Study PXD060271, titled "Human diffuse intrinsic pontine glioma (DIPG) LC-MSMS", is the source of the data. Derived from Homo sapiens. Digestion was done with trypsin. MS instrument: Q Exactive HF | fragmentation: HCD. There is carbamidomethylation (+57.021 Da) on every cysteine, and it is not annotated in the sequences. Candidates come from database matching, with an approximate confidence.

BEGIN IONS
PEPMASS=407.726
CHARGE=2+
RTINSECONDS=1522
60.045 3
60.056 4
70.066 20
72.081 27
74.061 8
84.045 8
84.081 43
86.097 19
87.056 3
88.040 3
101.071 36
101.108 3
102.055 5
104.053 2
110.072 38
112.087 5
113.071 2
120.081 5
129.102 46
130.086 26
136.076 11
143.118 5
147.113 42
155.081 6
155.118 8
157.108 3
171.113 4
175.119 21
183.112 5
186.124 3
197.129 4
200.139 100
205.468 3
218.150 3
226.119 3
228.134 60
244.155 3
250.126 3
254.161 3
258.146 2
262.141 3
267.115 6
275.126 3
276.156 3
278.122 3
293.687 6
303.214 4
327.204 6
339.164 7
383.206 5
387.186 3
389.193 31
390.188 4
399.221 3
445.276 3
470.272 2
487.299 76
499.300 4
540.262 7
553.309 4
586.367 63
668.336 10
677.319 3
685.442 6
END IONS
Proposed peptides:
1) RPEIGDK: highly likely
PTMs: none | Calculated monoisotopic mass: 813.4345 Da | Backbone bonds with an ion: 4 of 6 | Observed mass: 813.437 Da
Fragment ions: 70.066 -> imm. P, 84.045 -> imm. E-H2O, 84.081 -> imm. K-NH3, 86.097 -> imm. L/I, 88.040 -> imm. D, 101.108 -> imm. K, 102.055 -> imm. E, 112.087 -> imm. R-NH3, 129.102 -> y1-H2O, 130.086 -> y1-NH3, 147.113 -> y1, 254.161 -> b2, 262.141 -> y2, 383.206 -> b3, 553.309 -> b5, 668.336 -> b6